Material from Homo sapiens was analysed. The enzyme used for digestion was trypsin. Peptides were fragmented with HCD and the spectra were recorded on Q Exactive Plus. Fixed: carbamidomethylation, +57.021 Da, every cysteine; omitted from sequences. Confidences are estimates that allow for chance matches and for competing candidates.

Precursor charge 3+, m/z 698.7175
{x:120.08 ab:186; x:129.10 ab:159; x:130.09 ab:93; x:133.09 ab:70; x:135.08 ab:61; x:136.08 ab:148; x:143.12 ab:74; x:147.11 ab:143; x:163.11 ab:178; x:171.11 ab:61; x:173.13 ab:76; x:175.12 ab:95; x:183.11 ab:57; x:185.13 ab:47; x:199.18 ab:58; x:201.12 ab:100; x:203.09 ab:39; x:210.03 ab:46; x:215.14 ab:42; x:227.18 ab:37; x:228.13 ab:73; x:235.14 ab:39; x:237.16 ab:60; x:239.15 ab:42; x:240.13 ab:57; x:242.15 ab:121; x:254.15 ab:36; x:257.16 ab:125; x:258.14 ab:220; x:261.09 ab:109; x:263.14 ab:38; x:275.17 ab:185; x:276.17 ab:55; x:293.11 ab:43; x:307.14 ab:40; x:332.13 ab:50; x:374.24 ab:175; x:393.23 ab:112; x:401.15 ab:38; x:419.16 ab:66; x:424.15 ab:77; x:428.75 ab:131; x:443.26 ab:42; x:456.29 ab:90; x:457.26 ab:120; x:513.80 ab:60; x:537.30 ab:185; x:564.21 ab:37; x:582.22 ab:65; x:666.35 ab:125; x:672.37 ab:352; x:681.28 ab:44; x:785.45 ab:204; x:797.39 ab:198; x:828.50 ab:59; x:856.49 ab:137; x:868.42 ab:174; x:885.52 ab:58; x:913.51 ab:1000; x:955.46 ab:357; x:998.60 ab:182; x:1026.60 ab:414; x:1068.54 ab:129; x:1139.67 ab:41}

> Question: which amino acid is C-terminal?
Lysine, i.e. K.

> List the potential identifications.
RSIVSELAGLLSAMEYVQK
Assignment confidence: 99%

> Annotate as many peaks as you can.
129.10 (y1-H2O), 130.09 (y1-NH3), 136.08 (imm Y), 143.12 (internal GL-CO), 147.11 (y1), 171.11 (internal GL), 173.13 (internal SI-CO), 183.11 (internal SI-H2O), 185.13 (internal LA), 199.18 (internal LL-CO), 201.12 (internal SI), 203.09 (internal AM), 227.18 (internal LL), 228.13 (internal VQ), 235.14 (internal YV-CO), 242.15 (internal LAG), 257.16 (y2-H2O), 258.14 (y2-NH3), 261.09 (internal ME), 263.14 (internal YV), 275.17 (y2), 293.11 (internal EY), 332.13 (internal AME), 374.24 (y3), 393.23 (b7^2), 419.16 (internal SAME), 424.15 (internal MEY), 428.75 (b8^2), 456.29 (b4), 457.26 (b9^2), 513.80 (b10^2), 537.30 (y4), 666.35 (y5), 672.37 (b6), 785.45 (b7), 797.39 (y6), 828.50 (a8), 856.49 (b8), 868.42 (y7), 885.52 (a9), 913.51 (b9), 955.46 (y8), 998.60 (a10), 1026.60 (b10), 1068.54 (y9), 1139.67 (b11)

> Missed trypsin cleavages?
No cut occurred after R1, so the count is 1.

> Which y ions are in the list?
y1, y2, y3, y4, y5, y6, y7, y8 and y9.

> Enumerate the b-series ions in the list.
b4, b6, b7, b8, b9, b10 and b11.